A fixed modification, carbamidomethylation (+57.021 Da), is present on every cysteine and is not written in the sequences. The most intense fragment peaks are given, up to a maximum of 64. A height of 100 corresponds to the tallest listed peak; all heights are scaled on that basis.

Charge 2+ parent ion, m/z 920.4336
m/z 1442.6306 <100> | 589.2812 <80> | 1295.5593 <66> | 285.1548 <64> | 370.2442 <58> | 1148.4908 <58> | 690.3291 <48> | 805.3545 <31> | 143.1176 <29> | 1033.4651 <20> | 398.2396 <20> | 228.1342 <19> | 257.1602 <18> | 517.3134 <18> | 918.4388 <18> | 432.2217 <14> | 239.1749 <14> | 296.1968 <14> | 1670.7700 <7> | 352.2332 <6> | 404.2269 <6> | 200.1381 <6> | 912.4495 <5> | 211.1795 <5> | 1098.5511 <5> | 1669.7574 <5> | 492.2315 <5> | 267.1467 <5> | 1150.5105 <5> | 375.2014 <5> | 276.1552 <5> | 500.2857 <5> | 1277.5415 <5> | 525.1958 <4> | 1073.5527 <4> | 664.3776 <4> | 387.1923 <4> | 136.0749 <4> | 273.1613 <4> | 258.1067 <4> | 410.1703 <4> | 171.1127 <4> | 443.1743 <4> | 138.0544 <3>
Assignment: GIGGIFFDDLDTPSEEK, 99%
Mods: none | Formula: C82H122N18O30 | Mass error: -2.6 ppm | Matched intensity: 84% | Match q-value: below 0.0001 | Protein match: coproporphyrinogen oxidase (NEZAVI_LOCUS11350, A0A9P0MTA7) | Precursor neutral mass: 1838.853 Da | Order not fixed by the main ion series: G1-I2, S14-E15, E16-K17
Fragment ions: 143.1176: a2 | 171.1127: b2 | 200.1381: a3 | 228.1342: b3 | 257.1602: a4 | 267.1467: b4-H2O | 276.1552: y2 | 285.1548: b4 | 370.2442: a5 | 375.2014: internal GGIF | 398.2396: b5 | 410.1703: internal FFD | 443.1743: internal PSEE | 492.2315: y4 | 525.1958: internal FFDD | 589.2812: y5 | 690.3291: y6 | 805.3545: y7 | 918.4388: y8 | 1033.4651: y9 | 1148.4908: y10 | 1277.5415: y11-H2O | 1295.5593: y11 | 1442.6306: y12 | 1669.7574: y15 | 1670.7700: y15+i

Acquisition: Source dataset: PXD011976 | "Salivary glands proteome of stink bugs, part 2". Taxonomy: Nezara viridula. Experimental condition: material: salivary glands; sex and stage: mature female; extract: soluble protein extract, trypsin digest. Digested with trypsin. Instrument of acquisition: Q Exactive Plus.